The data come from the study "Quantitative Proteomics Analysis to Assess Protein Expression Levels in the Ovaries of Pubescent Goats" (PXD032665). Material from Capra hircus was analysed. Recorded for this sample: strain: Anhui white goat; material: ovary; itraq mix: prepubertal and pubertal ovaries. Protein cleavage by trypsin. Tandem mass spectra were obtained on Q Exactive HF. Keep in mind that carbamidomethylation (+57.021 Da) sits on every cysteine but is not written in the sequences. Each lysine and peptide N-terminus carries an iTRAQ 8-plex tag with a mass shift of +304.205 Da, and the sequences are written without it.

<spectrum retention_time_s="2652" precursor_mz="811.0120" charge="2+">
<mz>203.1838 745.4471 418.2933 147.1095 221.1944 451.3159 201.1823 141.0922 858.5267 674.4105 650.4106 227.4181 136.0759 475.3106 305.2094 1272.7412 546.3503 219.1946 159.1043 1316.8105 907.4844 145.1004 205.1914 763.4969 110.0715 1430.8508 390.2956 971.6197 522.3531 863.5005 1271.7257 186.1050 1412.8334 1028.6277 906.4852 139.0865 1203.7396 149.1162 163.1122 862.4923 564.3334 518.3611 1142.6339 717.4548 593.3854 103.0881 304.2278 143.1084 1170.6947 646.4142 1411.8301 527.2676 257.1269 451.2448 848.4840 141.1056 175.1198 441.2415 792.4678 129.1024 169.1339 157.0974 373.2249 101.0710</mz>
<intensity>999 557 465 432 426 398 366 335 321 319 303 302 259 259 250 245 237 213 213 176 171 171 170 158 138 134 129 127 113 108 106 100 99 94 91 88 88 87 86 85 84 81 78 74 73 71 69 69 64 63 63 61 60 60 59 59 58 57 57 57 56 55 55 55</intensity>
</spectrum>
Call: LGAQALLGAAK 99%
Modifications: only the fixed ones | Monoisotopic mass: 1620.0184 Da | Precursor error: -5.5 ppm | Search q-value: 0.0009 | Observed mass: 1620.009 Da | Stretches of unproven order: none
Fragment matches: b5 745.4471 | b1 418.2933 | y1 451.3159 | b6 858.5267 | b4 674.4105 | y4 650.4106 | b2 475.3106 | tag ion 305.2094 | b3 546.3503 | y5 763.4969 | a1 390.2956 | b7 971.6197 | y2 522.3531 | b8 1028.6277 | y10 1203.7396 | a3 518.3611 | a5 717.4548 | y3 593.3854 | b10 1170.6947 | a4 646.4142 | imm Q 101.0710